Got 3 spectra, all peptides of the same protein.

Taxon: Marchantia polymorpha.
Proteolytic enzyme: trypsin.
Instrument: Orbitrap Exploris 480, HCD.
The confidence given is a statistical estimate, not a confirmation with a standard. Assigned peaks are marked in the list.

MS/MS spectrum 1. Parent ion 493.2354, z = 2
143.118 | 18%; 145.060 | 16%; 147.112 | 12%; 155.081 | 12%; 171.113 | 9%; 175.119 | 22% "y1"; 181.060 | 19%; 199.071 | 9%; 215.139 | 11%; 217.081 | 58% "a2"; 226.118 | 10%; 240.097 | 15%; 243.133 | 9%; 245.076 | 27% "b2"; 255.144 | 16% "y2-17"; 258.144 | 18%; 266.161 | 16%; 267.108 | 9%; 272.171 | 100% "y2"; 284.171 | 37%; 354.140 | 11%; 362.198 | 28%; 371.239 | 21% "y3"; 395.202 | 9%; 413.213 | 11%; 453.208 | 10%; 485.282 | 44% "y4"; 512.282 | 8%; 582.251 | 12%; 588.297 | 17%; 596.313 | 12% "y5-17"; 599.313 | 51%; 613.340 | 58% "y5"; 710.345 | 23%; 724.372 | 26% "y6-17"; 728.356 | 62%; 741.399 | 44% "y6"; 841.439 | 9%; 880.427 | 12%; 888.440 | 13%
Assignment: DEQQNVPR
Chance of being right: 99%

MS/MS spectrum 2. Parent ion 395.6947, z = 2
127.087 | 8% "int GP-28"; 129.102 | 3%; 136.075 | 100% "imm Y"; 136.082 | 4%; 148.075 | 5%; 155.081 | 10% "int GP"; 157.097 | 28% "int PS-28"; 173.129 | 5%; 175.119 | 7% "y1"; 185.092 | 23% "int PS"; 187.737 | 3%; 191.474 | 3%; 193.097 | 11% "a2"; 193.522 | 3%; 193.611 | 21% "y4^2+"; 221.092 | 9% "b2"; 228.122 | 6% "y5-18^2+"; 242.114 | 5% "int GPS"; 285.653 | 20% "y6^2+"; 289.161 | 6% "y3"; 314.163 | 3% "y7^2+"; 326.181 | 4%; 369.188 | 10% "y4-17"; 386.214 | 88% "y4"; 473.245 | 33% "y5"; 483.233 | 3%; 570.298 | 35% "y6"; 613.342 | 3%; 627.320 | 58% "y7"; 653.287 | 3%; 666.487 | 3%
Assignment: YGPSPGGR
Chance of being right: 99%

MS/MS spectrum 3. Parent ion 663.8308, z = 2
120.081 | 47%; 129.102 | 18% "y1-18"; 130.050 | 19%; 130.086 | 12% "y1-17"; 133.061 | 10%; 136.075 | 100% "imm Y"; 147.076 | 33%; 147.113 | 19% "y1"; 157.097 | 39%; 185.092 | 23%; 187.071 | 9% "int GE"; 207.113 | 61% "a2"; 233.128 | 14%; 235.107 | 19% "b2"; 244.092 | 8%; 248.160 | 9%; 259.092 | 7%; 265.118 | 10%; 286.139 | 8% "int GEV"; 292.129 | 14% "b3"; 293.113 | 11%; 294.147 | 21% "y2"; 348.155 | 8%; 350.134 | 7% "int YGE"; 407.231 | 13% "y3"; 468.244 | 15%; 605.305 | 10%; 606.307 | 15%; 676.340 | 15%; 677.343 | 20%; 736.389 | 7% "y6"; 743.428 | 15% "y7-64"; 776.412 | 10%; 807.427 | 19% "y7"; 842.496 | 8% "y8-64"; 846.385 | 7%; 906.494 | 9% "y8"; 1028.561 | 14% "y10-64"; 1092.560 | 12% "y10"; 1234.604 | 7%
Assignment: AYGEVAETVIM(+15.99)K
Chance of being right: 99%
Another precursor seems to contribute: SPYEEFGGGANTVAHGYTK [z=3] - b2 at 185.092 | y2 at 248.160 | b3 at 348.155 | y4 at 468.244 | y5 at 605.305 | y6 at 676.340

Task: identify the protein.
RRM domain-containing protein (AXG93_3617s1200, A0A176WDB5).

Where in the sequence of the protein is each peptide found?
AYGEVAETVIMK (28-39), DEQQNVPR (84-91), YGPSPGGR (229-236).

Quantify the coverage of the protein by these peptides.
Coverage = 28/510 residues = 5%.